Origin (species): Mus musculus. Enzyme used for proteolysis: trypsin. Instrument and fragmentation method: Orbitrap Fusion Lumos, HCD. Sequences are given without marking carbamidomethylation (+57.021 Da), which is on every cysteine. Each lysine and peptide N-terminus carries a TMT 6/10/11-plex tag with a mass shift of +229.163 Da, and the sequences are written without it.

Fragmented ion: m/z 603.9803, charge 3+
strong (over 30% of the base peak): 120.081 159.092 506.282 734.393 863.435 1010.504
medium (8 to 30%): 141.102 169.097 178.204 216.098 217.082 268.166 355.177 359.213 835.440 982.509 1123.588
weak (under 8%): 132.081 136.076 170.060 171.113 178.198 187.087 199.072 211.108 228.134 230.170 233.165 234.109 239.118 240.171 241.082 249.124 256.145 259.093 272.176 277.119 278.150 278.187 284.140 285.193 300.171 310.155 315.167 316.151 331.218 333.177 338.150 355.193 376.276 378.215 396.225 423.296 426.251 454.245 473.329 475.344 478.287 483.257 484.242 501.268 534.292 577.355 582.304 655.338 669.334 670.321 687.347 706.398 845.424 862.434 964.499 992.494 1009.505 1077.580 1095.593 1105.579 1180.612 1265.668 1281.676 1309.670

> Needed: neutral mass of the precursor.
1808.919 Da; that is (m/z − 1.00728) times 3.

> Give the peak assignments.
234.109  y2
333.177  y3
501.268  y5
687.347  y6
359.213  b1
506.282  b2
734.393  b4
863.435  b5
1010.504  b6
1123.588  b7
1309.670  b8
216.098  y2-H2O
217.082  y2-NH3
315.167  y3-H2O
316.151  y3-NH3
483.257  y5-H2O
484.242  y5-NH3
669.334  y6-H2O
670.321  y6-NH3
845.424  b5-H2O
992.494  b6-H2O
1105.579  b7-H2O
331.218  a1
478.287  a2
577.355  a3
706.398  a4
835.440  a5
982.509  a6
1095.593  a7
1281.676  a8
141.102  PA-CO internal
169.097  PA internal
171.113  AV internal
228.134  VQ internal
241.082  EE-H2O internal
249.124  EF-CO internal
256.145  WP-CO internal
259.093  EE internal
268.166  PAV internal
272.176  IW-CO internal
277.119  EF internal
284.140  WP internal
300.171  IW internal
355.177  WPA internal
396.225  PAVQ internal
454.245  WPAV internal
120.081  imm(F)
159.092  imm(W)
230.170  whole tag

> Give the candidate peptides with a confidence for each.
EFVEEFIWPAVQS (prob. 99%)

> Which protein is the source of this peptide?
Argininosuccinate synthase (Ass1, P16460), residues 67 to 79.

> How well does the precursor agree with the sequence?
The error is +0.2 ppm relative to the theoretical m/z of 603.9802.